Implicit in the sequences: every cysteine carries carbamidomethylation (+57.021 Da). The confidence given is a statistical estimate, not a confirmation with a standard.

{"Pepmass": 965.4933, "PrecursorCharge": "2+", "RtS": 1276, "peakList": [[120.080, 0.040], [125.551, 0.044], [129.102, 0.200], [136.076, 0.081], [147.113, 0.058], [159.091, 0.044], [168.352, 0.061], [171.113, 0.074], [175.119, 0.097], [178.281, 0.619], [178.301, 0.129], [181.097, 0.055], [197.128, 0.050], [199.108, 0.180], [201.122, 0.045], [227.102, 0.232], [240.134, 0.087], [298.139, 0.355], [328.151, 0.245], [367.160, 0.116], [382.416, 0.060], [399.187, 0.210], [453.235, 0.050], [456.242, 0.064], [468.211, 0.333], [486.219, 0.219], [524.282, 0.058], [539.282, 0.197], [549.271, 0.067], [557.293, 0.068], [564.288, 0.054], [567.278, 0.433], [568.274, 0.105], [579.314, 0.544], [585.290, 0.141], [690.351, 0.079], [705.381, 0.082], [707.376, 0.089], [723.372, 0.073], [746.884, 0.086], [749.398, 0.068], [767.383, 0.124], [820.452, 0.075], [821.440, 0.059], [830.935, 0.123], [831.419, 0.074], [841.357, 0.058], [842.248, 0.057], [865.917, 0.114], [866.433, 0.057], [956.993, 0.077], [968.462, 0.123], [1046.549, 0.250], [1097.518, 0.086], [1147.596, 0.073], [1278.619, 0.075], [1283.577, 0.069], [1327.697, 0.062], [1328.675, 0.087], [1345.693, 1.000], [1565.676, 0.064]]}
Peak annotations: 147.113 y1, 579.314 y5, 707.376 y6, 820.452 y7, 1046.549 y9, 1147.596 y10, 1345.693 y12, 866.433 y16(2+), 199.108 b2, 328.151 b3, 399.187 b4, 486.219 b5, 585.290 b6, 129.102 y1-H2O, 690.351 y6-NH3, 1327.697 y12-H2O, 1328.675 y12-NH3, 181.097 b2-H2O, 468.211 b5-H2O, 567.278 b6-H2O, 171.113 a2, 557.293 a6, 197.128 int VP, 227.102 int PE, 298.139 int PEA, 120.080 imm(F)
Match: TPEASVPTTPELQPFTSK
Confidence in the match: secure
Also possible: none
Source protein: Mediator of DNA damage checkpoint protein 1 (Mdc1, Q5PSV9); Residues: 1290-1307; Protein's organism: Mus musculus

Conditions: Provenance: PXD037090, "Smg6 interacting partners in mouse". The sample was prepared from Mus musculus. Protease: trypsin. Note that the data were acquired on LTQ Orbitrap Elite with HCD fragmentation.